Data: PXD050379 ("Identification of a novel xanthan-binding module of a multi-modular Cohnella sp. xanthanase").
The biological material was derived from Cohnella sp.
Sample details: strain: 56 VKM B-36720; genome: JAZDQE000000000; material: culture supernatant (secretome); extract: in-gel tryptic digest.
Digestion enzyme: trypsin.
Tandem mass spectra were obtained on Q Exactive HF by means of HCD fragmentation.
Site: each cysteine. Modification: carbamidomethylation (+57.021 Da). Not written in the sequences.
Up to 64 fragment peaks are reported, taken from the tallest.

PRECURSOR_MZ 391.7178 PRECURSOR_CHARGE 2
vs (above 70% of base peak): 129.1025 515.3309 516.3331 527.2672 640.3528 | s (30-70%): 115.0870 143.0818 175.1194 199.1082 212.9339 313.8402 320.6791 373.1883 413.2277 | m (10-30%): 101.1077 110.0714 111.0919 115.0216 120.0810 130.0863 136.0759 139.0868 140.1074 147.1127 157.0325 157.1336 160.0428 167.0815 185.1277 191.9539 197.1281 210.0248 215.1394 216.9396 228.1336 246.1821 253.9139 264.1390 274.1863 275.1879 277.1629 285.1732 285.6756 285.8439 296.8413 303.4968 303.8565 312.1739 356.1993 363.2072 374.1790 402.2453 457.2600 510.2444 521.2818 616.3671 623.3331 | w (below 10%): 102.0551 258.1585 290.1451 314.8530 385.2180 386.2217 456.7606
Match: AALNTHR [99%]
Mods: none | Chemical formula: C32H55N13O10 | Monoisotopic mass: 781.4195 Da | Precursor error: +2.0 ppm | Matched intensity: 32% | Bonds covered: 6 of 6 | From protein: Flagellin (KB449_35815, A0ABT6TU15) | Protein positions: 8-14 | Cleavage: one end was not made by the enzyme | Order not fixed by the main ion series: none
Assigned peaks:
mz,ion
527.2672,y4
640.3528,y5
175.1194,y1
115.0870,a2
143.0818,b2
320.6791,y5++
413.2277,y3
312.1739,y2
110.0714,imm(H)
356.1993,y6++
510.2444,y4-NH3
264.1390,y4++
623.3331,y5-NH3